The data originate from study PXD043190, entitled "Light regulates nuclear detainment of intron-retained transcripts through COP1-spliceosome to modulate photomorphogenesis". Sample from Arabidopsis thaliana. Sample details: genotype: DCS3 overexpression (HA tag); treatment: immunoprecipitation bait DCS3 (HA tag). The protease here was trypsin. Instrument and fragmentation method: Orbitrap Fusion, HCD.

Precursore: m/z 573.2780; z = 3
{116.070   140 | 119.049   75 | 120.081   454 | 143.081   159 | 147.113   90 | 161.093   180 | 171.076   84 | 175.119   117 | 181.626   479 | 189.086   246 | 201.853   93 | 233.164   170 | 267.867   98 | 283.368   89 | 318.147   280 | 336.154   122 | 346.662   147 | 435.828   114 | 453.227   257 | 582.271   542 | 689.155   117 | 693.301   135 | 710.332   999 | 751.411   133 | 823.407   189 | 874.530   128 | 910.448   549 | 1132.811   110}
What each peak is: 175.12 -> y1 +R; 453.23 -> y3 +MF; 582.27 -> y4 +E; 710.33 -> y5 +Q; 823.41 -> y6 +I; 910.45 -> y7 +S; 189.09 -> b2 +ST; 336.15 -> b3 +F; 693.30 -> y5-NH3; 346.66 -> y5-H2O++; 171.08 -> b2-H2O; 318.15 -> b3-H2O; 161.09 -> a2; 120.08 -> Imm-F
Peptide matches:
1. STFIGNSTSIQEMFR [confident, 99%]
Monoisotopic mass: 1716.8141 Da
Mass error: -1.1 ppm
Bond coverage: 8 of 14
Termini: one end was not made by the enzyme